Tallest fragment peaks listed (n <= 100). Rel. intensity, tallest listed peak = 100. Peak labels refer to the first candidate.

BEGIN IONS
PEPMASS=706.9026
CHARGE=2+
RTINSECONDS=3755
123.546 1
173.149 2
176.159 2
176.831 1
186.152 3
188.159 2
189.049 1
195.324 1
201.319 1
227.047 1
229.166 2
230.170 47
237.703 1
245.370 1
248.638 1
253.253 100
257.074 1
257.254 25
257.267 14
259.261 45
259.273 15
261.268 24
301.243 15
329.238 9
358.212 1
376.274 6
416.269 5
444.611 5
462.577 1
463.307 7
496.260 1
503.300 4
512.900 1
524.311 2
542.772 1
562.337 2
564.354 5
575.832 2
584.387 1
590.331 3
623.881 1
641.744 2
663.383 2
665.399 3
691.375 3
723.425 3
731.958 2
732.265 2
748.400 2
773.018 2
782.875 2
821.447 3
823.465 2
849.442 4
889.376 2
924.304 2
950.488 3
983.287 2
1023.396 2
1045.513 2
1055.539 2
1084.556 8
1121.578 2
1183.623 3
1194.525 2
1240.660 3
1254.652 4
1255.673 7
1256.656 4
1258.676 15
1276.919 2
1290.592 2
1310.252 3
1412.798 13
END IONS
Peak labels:
230.170 → cleaved tag
301.243 → a1
329.238 → b1
376.274 → y1
416.269 → b2
463.307 → y2
503.300 → b3
562.337 → a4
564.354 → y3
590.331 → b4
663.383 → a5
665.399 → y4
691.375 → b5
748.400 → b6
821.447 → a7
823.465 → y6
849.442 → b7
950.488 → b8
1084.556 → y9
1412.798 → precursor
Potential peptides:
#1 (+229.16)-VSSSTGTTSK(+229.16)	confident
Molecular formula: C53[13C]8H107N13[15N]2O22; Calculated mass: 1411.7924 Da; Precursor mass error: -1.3 ppm; Backbone bonds with an ion: 9 of 9; Source protein: Uncharacterized protein (MGAL_10B006584, A0A8B6C0J3); Protein's organism: Mytilus galloprovincialis; Observed mass: 1411.791 Da; Order not fixed by the main ion series: none

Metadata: Taxonomy: Mytilus galloprovincialis. Conditions of this sample: material: oocytes; multiplexed conditions: seawater control, DMSO 1.5 M, ethylene glycol 1.5 M, each cryoprotectant with flash freezing or monitored slow freezing; fraction: 5. The peptides result from digestion with trypsin. Measurements were performed with LTQ Orbitrap Elite as the instrument.